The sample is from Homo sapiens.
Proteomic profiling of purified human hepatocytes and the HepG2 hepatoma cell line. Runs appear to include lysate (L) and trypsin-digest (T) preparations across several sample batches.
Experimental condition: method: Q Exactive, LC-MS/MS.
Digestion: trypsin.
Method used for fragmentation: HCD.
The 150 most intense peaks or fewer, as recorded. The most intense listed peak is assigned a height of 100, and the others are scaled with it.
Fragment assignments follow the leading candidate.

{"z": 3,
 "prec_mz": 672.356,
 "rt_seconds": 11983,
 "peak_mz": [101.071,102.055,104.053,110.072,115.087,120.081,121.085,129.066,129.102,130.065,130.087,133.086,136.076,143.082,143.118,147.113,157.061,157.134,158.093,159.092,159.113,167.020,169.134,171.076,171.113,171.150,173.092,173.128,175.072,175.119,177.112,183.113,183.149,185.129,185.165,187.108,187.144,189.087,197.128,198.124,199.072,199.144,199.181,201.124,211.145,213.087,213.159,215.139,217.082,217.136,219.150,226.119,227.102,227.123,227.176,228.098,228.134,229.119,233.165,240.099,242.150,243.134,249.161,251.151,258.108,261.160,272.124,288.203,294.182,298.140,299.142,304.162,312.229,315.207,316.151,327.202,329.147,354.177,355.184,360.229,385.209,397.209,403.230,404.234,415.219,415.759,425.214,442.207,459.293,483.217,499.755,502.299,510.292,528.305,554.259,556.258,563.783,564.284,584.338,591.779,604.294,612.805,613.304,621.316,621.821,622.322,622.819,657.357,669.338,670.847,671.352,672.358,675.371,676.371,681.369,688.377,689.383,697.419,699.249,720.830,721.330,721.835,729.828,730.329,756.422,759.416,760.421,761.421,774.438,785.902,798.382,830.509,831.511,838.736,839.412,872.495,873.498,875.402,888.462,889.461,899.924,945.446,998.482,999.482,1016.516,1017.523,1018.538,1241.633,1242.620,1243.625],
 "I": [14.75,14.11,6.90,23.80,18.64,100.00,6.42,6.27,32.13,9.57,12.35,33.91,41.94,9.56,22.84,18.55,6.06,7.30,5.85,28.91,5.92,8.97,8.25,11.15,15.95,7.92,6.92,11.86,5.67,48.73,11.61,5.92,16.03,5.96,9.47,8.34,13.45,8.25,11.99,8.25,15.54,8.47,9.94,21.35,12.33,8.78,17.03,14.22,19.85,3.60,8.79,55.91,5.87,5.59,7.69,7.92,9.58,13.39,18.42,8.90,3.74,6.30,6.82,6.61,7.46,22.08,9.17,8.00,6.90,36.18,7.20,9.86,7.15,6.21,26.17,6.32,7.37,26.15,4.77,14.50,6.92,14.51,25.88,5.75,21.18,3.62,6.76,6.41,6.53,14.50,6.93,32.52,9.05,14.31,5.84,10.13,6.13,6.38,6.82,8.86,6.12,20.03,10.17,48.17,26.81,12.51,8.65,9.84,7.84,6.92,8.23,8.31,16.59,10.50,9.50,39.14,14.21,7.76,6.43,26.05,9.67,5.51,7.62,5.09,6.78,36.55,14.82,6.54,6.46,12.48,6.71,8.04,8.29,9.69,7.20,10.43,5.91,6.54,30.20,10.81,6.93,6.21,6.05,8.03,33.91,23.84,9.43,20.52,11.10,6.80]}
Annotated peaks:
175.119,y1 +R
304.162,y2 +E
403.230,y3 +V
502.299,y4 +V
688.377,y5 +W
759.416,y6 +A
888.462,y7 +E
1016.516,y8 +Q
1241.633,y10 +PQ
621.316,y10 2+
217.082,b2 +N[+0.9840]T
316.151,b3 +V
415.219,b4 +V
528.305,b5 +L
675.371,b6 +F
774.438,b7 +V
158.093,y1-NH3
999.482,y8-NH3
499.755,y8-H2O 2+
563.783,y9-H2O 2+
564.284,y9-NH3 2+
612.805,y10-NH3 2+
199.072,b2-H2O
298.140,b3-H2O
397.209,b4-H2O
510.292,b5-H2O
657.357,b6-H2O
756.422,b7-H2O
189.087,a2
672.358,precursor 3+
169.134,internal VP-CO
171.150,internal VV-CO
173.128,internal TV-CO
183.113,internal TV-H2O
185.165,internal VL-CO
197.128,internal VP
198.124,internal PQ-CO
199.144,internal VV
201.124,internal TV
213.159,internal VL
226.119,internal PQ
229.119,internal VE
233.165,internal LF-CO
240.099,internal QE-H2O
258.108,internal QE
261.160,internal LF
312.229,internal VVL
329.147,internal QEA
354.177,internal PQQ
360.229,internal VLF
483.217,internal PQQE
554.259,internal PQQEA
101.071,immonium Q
102.055,immonium E
120.081,immonium F
159.092,immonium W
121.085,immonium F 13C
227.123,internal PQ 13C
299.142,b3-H2O 13C
355.184,internal PQQ 13C
404.234,y3 13C
613.304,y10-NH3 2+ 13C
621.821,y10 2+ 13C
622.322,y10 2+ 13C2
622.819,y10 2+ 13C3
676.371,b6 13C
689.383,y5 13C
760.421,y6 13C
761.421,y6 13C2
889.461,y7 13C
1017.523,y8 13C
Peptide candidates: {"N[+0.9840]TVVLFVPQQEAWVVER": "probable"}
Theoretical neutral mass: 2014.0524 Da | Intensity explained: 61% | Protein: Stomatin-like protein 2, mitochondrial (STOML2, Q9UJZ1) | Measured neutral mass: 2014.046 Da